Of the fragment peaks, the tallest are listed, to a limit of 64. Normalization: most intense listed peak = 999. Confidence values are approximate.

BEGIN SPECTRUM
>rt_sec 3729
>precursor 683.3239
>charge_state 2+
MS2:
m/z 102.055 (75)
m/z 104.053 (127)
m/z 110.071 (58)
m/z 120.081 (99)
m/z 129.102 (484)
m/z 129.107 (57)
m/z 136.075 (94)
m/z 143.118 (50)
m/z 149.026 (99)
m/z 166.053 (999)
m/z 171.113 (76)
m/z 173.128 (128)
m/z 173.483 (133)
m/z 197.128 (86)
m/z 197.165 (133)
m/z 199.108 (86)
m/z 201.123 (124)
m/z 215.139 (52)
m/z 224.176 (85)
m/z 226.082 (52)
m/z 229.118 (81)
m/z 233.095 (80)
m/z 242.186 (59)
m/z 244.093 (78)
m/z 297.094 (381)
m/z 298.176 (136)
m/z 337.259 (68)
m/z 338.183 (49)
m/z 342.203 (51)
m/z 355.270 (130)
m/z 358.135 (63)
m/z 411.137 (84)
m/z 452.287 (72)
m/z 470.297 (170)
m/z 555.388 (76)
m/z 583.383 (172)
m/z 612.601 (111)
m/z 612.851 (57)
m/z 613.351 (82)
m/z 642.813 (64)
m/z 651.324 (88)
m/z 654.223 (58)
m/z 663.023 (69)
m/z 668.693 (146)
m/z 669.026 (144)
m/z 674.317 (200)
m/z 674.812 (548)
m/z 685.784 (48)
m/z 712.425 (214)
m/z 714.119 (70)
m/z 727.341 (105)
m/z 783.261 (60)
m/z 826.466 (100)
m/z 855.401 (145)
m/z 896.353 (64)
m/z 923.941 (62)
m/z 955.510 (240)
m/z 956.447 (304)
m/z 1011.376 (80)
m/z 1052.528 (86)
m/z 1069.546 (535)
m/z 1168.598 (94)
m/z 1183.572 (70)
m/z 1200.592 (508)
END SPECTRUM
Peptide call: KLLDLENENMM[Oxidation]
Chance of being right: 0.99
Not ruled out: none
Modifications: oxidation on M11
Elemental formula: C56H96N14O21S2
Calculated mass: 1364.6316 Da
Backbone bonds with an ion: 9 of 10
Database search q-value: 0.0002
From protein: Formin-like protein 3 (FMNL3, Q8IVF7)
Species: Homo sapiens
Observed mass: 1364.633 Da
Residues the ladder does not order: K1-L2
Annotated peaks: y1 166.053, y2 297.094, y3 411.137, y5 654.223, y6 783.261, y7 896.353, y8 1011.376, b2 242.186, b3 355.270, b4 470.297, b5 583.383, b6 712.425, b7 826.466, b8 955.510, b9 1069.546, b10 1200.592, y2-CH4SO 233.095, b2-H2O 224.176, b3-H2O 337.259, b4-H2O 452.287, b9-NH3 1052.528, b10-NH3 1183.572, a5 555.388, precursor-CH4SO(2+) 651.324, precursor-H2O(2+) 674.317, precursor-NH3(2+) 674.812, internal-LD-CO 201.123, internal-EN-H2O 226.082, internal-LD 229.118, internal-EN 244.093, internal-LLD 342.203, internal-NEN 358.135, imm. E 102.055, imm. M 104.053

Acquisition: Derived from Homo sapiens. Recorded for this sample: run type: fraction series; strain: SK-N-MC expressing HLA-A*02:01; material: cells; health: Ewing sarcoma; treatment: interferon gamma; dose: 100 IU/mL; time: 24 h; extract: HLA class I peptides (bb7.2 immunoprecipitation); fraction: 3. No protease was used to prepare these peptides. Fragmentation: HCD; instrument: Orbitrap Fusion.